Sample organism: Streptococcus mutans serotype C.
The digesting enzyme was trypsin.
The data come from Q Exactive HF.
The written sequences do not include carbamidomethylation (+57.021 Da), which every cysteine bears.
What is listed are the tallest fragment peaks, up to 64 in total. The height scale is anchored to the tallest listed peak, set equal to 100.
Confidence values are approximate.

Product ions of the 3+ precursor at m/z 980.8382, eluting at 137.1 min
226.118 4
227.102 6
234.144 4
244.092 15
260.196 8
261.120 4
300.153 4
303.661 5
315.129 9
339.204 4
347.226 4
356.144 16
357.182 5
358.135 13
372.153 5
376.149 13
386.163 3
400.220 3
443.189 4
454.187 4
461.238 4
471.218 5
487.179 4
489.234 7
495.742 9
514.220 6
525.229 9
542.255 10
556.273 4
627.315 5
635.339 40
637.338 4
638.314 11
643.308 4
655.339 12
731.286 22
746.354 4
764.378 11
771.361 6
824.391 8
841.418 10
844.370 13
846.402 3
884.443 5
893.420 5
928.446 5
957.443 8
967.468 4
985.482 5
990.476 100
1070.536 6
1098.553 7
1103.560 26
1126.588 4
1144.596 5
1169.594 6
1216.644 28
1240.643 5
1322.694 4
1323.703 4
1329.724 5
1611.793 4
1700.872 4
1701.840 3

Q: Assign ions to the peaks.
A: 260.20 = y2 +IK, 635.34 = y5 +PYD, 764.38 = y6 +E, 893.42 = y7 +E, 990.48 = y8 +P, 495.74 = y8^2, 1103.56 = y9 +I, 1216.64 = y10 +I, 1329.72 = y11 +I, 1700.87 = y15, 358.14 = b4, 471.22 = b5 +I, 542.26 = b6 +A, 655.34 = b7 +L, 841.42 = b8 +W, 928.45 = b9 +S, 1098.55 = b11 +GI, 1169.59 = b12 +A, 525.23 = b6-17, 638.31 = b7-17, 824.39 = b8-17, 967.47 = b10-18, 227.10 = int(PE), 244.09 = int(DQ), 300.15 = int(DIA), 315.13 = int(ADQ), 356.14 = int(PEE), 372.15 = int(GADQ), 376.15 = int(PYD), 489.23 = int(PYDI), 731.29 = int(PEEPYD)

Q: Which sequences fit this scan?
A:
1) NAGDIALWSGIAAGADQIIIPEEPYDIK [99%]

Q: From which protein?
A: ATP-dependent 6-phosphofructokinase (pfkA, Q8DTX6), residues 172 to 199.

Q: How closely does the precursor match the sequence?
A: With a calculated m/z of 980.8378, the error comes to +0.4 ppm.

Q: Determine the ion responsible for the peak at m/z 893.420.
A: m/z 893.420: y7, the last 7 residues (EEPYDIK), charge 1+.